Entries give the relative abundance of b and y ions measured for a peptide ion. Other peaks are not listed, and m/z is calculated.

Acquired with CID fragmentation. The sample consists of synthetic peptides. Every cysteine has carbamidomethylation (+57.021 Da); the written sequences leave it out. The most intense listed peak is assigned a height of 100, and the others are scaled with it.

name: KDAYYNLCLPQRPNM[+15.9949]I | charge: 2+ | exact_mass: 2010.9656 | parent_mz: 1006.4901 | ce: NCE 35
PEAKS
315.166[1%] (b3)
393.180[1%] (y3)
478.230[2%] (b4)
490.233[4%] (y4)
571.271[1%] (b9++)
629.326[1%] (y10++)
641.293[6%] (b5)
646.334[9%] (y5)
686.347[1%] (y11++)
755.336[3%] (b6)
761.877[2%] (b12++)
774.393[2%] (y6)
810.404[2%] (b13++)
849.411[1%] (y13++)
867.425[5%] (b14++)
868.420[13%] (b7)
871.445[100%] (y7)
884.929[1%] (y14++)
940.943[6%] (b15++)
942.443[3%] (y15++)
984.530[24%] (y8)
1028.451[8%] (b8)
1141.535[52%] (b9)
1144.560[32%] (y9)
1238.587[1%] (b10)
1257.644[14%] (y10)
1366.646[7%] (b11)
1371.687[17%] (y11)
1522.747[12%] (b12)
1534.750[12%] (y12)
1619.800[1%] (b13)
1697.814[2%] (y13)
1733.843[1%] (b14)
1768.851[3%] (y14)
1883.878[1%] (y15)
//

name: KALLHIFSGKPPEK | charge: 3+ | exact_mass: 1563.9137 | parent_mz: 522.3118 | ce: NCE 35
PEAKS
147.113[1%] (y1)
157.115[1%] (b3++)
187.108[1%] (y3++)
200.139[2%] (b2)
276.155[1%] (y2)
282.187[6%] (b5++)
313.223[1%] (b3)
328.192[1%] (y6++)
338.729[14%] (b6++)
371.708[3%] (y7++)
373.208[2%] (y3)
412.263[18%] (b7++)
426.307[5%] (b4)
445.243[15%] (y8++)
455.779[5%] (b8++)
470.261[18%] (y4)
484.290[3%] (b9++)
501.785[23%] (y9++)
548.337[11%] (b10++)
563.366[35%] (b5)
570.314[6%] (y10++)
596.864[1%] (b11++)
598.356[3%] (y5)
626.856[10%] (y11++)
645.390[1%] (b12++)
655.377[13%] (y6)
676.450[10%] (b6)
683.398[16%] (y12++)
709.911[36%] (b13++)
718.917[100%] (y13++)
742.409[38%] (y7)
823.519[1%] (b7)
889.478[32%] (y8)
910.551[1%] (b8)
967.572[3%] (b9)
1002.562[2%] (y9)
1095.667[1%] (b10)
1139.621[1%] (y10)
//

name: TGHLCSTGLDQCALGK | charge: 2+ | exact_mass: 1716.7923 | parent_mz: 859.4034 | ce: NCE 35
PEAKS
296.135[11%] (b3)
317.218[5%] (y3)
388.255[3%] (y4)
409.219[8%] (b4)
452.731[1%] (y8++)
464.221[1%] (b9++)
481.242[1%] (y9++)
548.286[8%] (y5)
569.250[14%] (b5)
655.297[3%] (y12++)
656.282[9%] (b6)
665.779[2%] (b12++)
676.345[21%] (y6)
701.298[5%] (b13++)
711.839[2%] (y13++)
757.330[12%] (b7)
780.369[100%] (y14++)
786.351[6%] (b15++)
791.372[23%] (y7)
808.880[7%] (y15++)
814.351[7%] (b8)
904.456[6%] (y8)
927.435[13%] (b9)
961.477[26%] (y9)
1042.462[25%] (b10)
1062.525[21%] (y10)
1149.557[35%] (y11)
1170.521[7%] (b11)
1309.588[40%] (y12)
1330.551[4%] (b12)
1401.589[9%] (b13)
1422.672[18%] (y13)
1514.673[15%] (b14)
1571.694[5%] (b15)
//

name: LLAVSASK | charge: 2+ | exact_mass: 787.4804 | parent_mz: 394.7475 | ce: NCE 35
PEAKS
147.113[1%] (y1)
227.175[42%] (b2)
234.145[2%] (y2)
246.145[1%] (y5++)
281.663[1%] (y6++)
298.213[7%] (b3)
305.182[1%] (y3)
338.205[1%] (y7++)
397.281[1%] (b4)
484.313[1%] (b5)
491.282[11%] (y5)
555.350[1%] (b6)
562.320[100%] (y6)
642.382[1%] (b7)
675.404[6%] (y7)
//

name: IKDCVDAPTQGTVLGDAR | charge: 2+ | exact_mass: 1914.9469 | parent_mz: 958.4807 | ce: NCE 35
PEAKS
357.213[5%] (b3)
361.183[1%] (y3)
418.204[7%] (y4)
458.746[1%] (y9++)
509.270[2%] (y10++)
517.244[2%] (b4)
531.289[15%] (y5)
564.771[1%] (b10++)
593.282[2%] (b11++)
593.315[2%] (y12++)
616.312[7%] (b5)
630.357[6%] (y6)
643.806[2%] (b12++)
693.340[2%] (b13++)
700.362[7%] (y14++)
731.339[52%] (b6)
731.405[52%] (y7)
778.393[1%] (b15++)
780.378[2%] (y15++)
788.426[21%] (y8)
802.376[32%] (b7)
835.906[2%] (b16++)
837.891[3%] (y16++)
871.425[3%] (b17++)
899.429[5%] (b8)
901.939[10%] (y17++)
916.485[11%] (y9)
1000.477[6%] (b9)
1017.532[7%] (y10)
1114.585[100%] (y11)
1128.535[11%] (b10)
1185.557[87%] (b11)
1185.622[87%] (y12)
1286.604[3%] (b12)
1300.649[42%] (y13)
1385.673[7%] (b13)
1399.718[6%] (y14)
1498.757[7%] (b14)
1555.778[1%] (b15)
1559.748[9%] (y15)
1670.805[15%] (b16)
1674.775[11%] (y16)
1741.843[3%] (b17)
//

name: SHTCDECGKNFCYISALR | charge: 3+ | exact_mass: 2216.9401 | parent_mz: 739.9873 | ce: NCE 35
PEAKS
225.098[12%] (b2)
243.592[1%] (b4++)
280.182[2%] (y5++)
288.203[4%] (y2)
301.105[3%] (b5++)
326.146[5%] (b3)
359.240[7%] (y3)
445.642[2%] (b7++)
446.272[17%] (y4)
474.153[3%] (b8++)
486.177[6%] (b4)
515.263[3%] (y8++)
559.356[17%] (y5)
572.284[3%] (y9++)
595.222[6%] (b10++)
601.203[11%] (b5)
636.332[13%] (y10++)
664.843[12%] (y11++)
722.420[100%] (y6)
744.858[7%] (y12++)
748.771[4%] (b12++)
809.379[26%] (y13++)
830.303[6%] (b13++)
866.893[18%] (y14++)
882.450[23%] (y7)
886.845[7%] (b14++)
890.277[8%] (b7)
930.361[9%] (b15++)
947.298[94%] (b8)
965.879[3%] (b16++)
997.432[91%] (y16++)
1029.519[20%] (y8)
1065.961[2%] (y17++)
1075.393[8%] (b9)
1143.562[16%] (y9)
1189.436[2%] (b10)
1271.656[1%] (y10)
1328.678[2%] (y11)
1336.505[2%] (b11)
1488.709[1%] (y12)
1496.535[1%] (b12)
1617.751[1%] (y13)
//

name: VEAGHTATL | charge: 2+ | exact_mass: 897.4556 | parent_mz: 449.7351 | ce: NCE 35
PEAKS
132.102[4%] (y1)
229.118[49%] (b2)
233.150[15%] (y2)
247.622[1%] (b5++)
271.650[1%] (y5++)
298.145[1%] (b6++)
300.155[4%] (b3)
300.161[4%] (y6++)
304.187[1%] (y3)
333.664[2%] (b7++)
335.680[1%] (y7++)
357.177[1%] (b4)
384.188[38%] (b8++)
400.201[4%] (y8++)
405.234[3%] (y4)
494.236[4%] (b5)
542.293[1%] (y5)
595.283[3%] (b6)
599.315[9%] (y6)
666.321[20%] (b7)
670.352[100%] (y7)
767.368[28%] (b8)
799.394[10%] (y8)
//

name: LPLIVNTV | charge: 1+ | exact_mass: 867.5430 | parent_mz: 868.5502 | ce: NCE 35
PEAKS
324.228[51%] (b3)
333.177[2%] (y3)
432.245[3%] (y4)
437.312[52%] (b4)
536.381[100%] (b5)
545.329[13%] (y5)
650.424[68%] (b6)
658.413[3%] (y6)
751.471[64%] (b7)
755.466[13%] (y7)
//